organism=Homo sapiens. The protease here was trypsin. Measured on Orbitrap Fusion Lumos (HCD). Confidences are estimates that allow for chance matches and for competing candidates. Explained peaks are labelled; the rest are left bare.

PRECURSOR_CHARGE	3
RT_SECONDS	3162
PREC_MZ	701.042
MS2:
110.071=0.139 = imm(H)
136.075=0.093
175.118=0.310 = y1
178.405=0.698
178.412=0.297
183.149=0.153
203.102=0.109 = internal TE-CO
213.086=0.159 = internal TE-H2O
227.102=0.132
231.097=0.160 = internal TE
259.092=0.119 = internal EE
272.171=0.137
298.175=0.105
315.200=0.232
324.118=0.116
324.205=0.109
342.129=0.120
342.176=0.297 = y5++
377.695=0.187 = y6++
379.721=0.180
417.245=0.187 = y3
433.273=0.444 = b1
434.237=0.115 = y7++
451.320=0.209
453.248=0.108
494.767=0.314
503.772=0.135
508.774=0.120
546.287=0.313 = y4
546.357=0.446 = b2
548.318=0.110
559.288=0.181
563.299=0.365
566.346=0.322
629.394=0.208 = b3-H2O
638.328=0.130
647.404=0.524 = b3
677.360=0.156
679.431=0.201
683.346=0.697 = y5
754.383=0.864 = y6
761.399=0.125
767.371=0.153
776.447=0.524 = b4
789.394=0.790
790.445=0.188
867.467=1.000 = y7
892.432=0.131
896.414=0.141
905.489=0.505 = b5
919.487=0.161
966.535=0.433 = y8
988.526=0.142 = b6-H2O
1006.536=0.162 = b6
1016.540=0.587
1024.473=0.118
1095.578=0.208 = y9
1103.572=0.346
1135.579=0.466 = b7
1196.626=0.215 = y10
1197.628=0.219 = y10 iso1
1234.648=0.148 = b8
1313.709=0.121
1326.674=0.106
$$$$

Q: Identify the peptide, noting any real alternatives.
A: [TMTpro]-QLTEETEVLAHEIER
Chance of being right: 0.99

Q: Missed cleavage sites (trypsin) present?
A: There are none.

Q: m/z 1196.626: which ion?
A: Ion: y10. m/z: 1196.626. Corresponds to the last 10 residues (TEVLAHEIER), charge 1+.